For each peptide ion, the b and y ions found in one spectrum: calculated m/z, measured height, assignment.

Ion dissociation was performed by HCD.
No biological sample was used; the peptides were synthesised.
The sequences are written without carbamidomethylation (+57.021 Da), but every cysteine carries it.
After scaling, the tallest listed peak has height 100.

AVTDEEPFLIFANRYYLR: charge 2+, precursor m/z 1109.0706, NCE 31
Mz:171.1128 rel_int:6 annotation:b2
Mz:175.1190 rel_int:48 annotation:y1
Mz:272.1605 rel_int:2 annotation:b3
Mz:288.2030 rel_int:9 annotation:y2
Mz:451.2664 rel_int:3 annotation:y3
Mz:516.2300 rel_int:7 annotation:b5
Mz:614.3297 rel_int:8 annotation:y4
Mz:645.2726 rel_int:11 annotation:b6
Mz:770.4308 rel_int:7 annotation:y5
Mz:786.9379 rel_int:81 annotation:y12^2
Mz:851.4592 rel_int:28 annotation:y13^2
Mz:889.3938 rel_int:3 annotation:b8
Mz:915.9805 rel_int:100 annotation:y14^2
Mz:955.5108 rel_int:2 annotation:y7
Mz:973.4940 rel_int:7 annotation:y15^2
Mz:1002.4778 rel_int:3 annotation:b9
Mz:1024.0178 rel_int:3 annotation:y16^2
Mz:1102.5792 rel_int:5 annotation:y8

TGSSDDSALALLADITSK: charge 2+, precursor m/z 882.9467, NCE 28
Mz:147.1128 rel_int:4 annotation:y1
Mz:159.0764 rel_int:6 annotation:b2
Mz:234.1448 rel_int:11 annotation:y2
Mz:246.1084 rel_int:9 annotation:b3
Mz:333.1405 rel_int:5 annotation:b4
Mz:335.1925 rel_int:25 annotation:y3
Mz:448.1674 rel_int:16 annotation:b5
Mz:448.2766 rel_int:19 annotation:y4
Mz:563.1943 rel_int:17 annotation:b6
Mz:563.3035 rel_int:28 annotation:y5
Mz:634.3406 rel_int:58 annotation:y6
Mz:650.2264 rel_int:8 annotation:b7
Mz:721.2635 rel_int:18 annotation:b8
Mz:747.4247 rel_int:66 annotation:y7
Mz:834.3476 rel_int:17 annotation:b9
Mz:860.5088 rel_int:68 annotation:y8
Mz:905.3847 rel_int:20 annotation:b10
Mz:931.5459 rel_int:100 annotation:y9
Mz:1018.4688 rel_int:17 annotation:b11
Mz:1044.6299 rel_int:65 annotation:y10
Mz:1115.6670 rel_int:35 annotation:y11
Mz:1131.5529 rel_int:6 annotation:b12
Mz:1202.6991 rel_int:28 annotation:y12
Mz:1317.7261 rel_int:18 annotation:y13
Mz:1430.7009 rel_int:3 annotation:b15
Mz:1432.7529 rel_int:15 annotation:y14
Mz:1519.7850 rel_int:8 annotation:y15

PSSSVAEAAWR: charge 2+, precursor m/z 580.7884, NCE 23
Mz:175.1190 rel_int:8 annotation:y1
Mz:185.0921 rel_int:43 annotation:b2
Mz:272.1241 rel_int:16 annotation:b3
Mz:359.1561 rel_int:20 annotation:b4
Mz:361.1983 rel_int:11 annotation:y2
Mz:432.2354 rel_int:12 annotation:y3
Mz:458.2245 rel_int:34 annotation:b5
Mz:488.7460 rel_int:3 annotation:y9^2
Mz:503.2725 rel_int:23 annotation:y4
Mz:529.2617 rel_int:15 annotation:b6
Mz:532.2620 rel_int:3 annotation:y10^2
Mz:632.3151 rel_int:34 annotation:y5
Mz:658.3043 rel_int:9 annotation:b7
Mz:703.3522 rel_int:100 annotation:y6
Mz:729.3414 rel_int:6 annotation:b8
Mz:800.3785 rel_int:4 annotation:b9
Mz:802.4206 rel_int:24 annotation:y7
Mz:889.4526 rel_int:23 annotation:y8
Mz:976.4847 rel_int:53 annotation:y9
Mz:986.4578 rel_int:3 annotation:b10
Mz:1063.5167 rel_int:35 annotation:y10

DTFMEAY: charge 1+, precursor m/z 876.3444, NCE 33
Mz:182.0812 rel_int:45 annotation:y1
Mz:217.0819 rel_int:40 annotation:b2
Mz:253.1183 rel_int:20 annotation:y2
Mz:364.1503 rel_int:100 annotation:b3
Mz:382.1609 rel_int:3 annotation:y3
Mz:495.1908 rel_int:24 annotation:b4
Mz:513.2014 rel_int:2 annotation:y4
Mz:624.2334 rel_int:8 annotation:b5
Mz:695.2705 rel_int:2 annotation:b6

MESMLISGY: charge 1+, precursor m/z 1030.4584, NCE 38
Mz:182.0812 rel_int:11 annotation:y1
Mz:239.1026 rel_int:5 annotation:y2
Mz:261.0904 rel_int:50 annotation:b2
Mz:326.1347 rel_int:4 annotation:y3
Mz:348.1224 rel_int:100 annotation:b3
Mz:479.1629 rel_int:6 annotation:b4
Mz:592.2469 rel_int:2 annotation:b5

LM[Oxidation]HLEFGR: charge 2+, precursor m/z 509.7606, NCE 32
Mz:175.1190 rel_int:6 annotation:y1
Mz:232.1404 rel_int:4 annotation:y2
Mz:261.1267 rel_int:9 annotation:b2
Mz:379.2088 rel_int:16 annotation:y3
Mz:379.7008 rel_int:100 annotation:y6^2
Mz:398.1856 rel_int:11 annotation:b3
Mz:453.2185 rel_int:27 annotation:y7^2
Mz:508.2514 rel_int:36 annotation:y4
Mz:511.2697 rel_int:2 annotation:b4
Mz:621.3355 rel_int:50 annotation:y5
Mz:640.3123 rel_int:2 annotation:b5
Mz:758.3944 rel_int:71 annotation:y6
Mz:787.3807 rel_int:1 annotation:b6
Mz:844.4022 rel_int:1 annotation:b7
Mz:905.4298 rel_int:2 annotation:y7

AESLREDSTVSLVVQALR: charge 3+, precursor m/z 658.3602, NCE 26
Mz:175.1190 rel_int:7 annotation:y1
Mz:201.0870 rel_int:5 annotation:b2
Mz:288.2030 rel_int:10 annotation:y2
Mz:293.6872 rel_int:4 annotation:y5^2
Mz:343.2214 rel_int:5 annotation:y6^2
Mz:359.2401 rel_int:16 annotation:y3
Mz:399.7634 rel_int:3 annotation:y7^2
Mz:443.2794 rel_int:5 annotation:y8^2
Mz:487.2987 rel_int:37 annotation:y4
Mz:495.2303 rel_int:4 annotation:b9^2
Mz:544.7646 rel_int:8 annotation:b10^2
Mz:586.3671 rel_int:100 annotation:y5
Mz:588.2806 rel_int:20 annotation:b11^2
Mz:644.8226 rel_int:10 annotation:b12^2
Mz:685.4355 rel_int:82 annotation:y6
Mz:694.3568 rel_int:11 annotation:b13^2
Mz:743.8910 rel_int:2 annotation:b14^2
Mz:798.5196 rel_int:20 annotation:y7
Mz:801.3737 rel_int:5 annotation:b7
Mz:843.4388 rel_int:7 annotation:b16^2
Mz:885.5516 rel_int:57 annotation:y8
Mz:886.9969 rel_int:10 annotation:y16^2
Mz:888.4058 rel_int:6 annotation:b8
Mz:984.6201 rel_int:5 annotation:y9
Mz:989.4534 rel_int:25 annotation:b9
Mz:1088.5219 rel_int:18 annotation:b10
Mz:1175.5538 rel_int:11 annotation:b11
Mz:1288.6379 rel_int:12 annotation:b12
Mz:1387.7063 rel_int:4 annotation:b13

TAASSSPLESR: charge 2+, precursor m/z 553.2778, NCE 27
Mz:173.0921 rel_int:100 annotation:b2
Mz:175.1190 rel_int:11 annotation:y1
Mz:244.1292 rel_int:42 annotation:b3
Mz:262.1510 rel_int:12 annotation:y2
Mz:331.1612 rel_int:22 annotation:b4
Mz:467.2354 rel_int:19 annotation:y9^2
Mz:505.2253 rel_int:9 annotation:b6
Mz:601.3304 rel_int:59 annotation:y5
Mz:688.3624 rel_int:40 annotation:y6
Mz:775.3945 rel_int:54 annotation:y7
Mz:862.4265 rel_int:68 annotation:y8
Mz:933.4636 rel_int:98 annotation:y9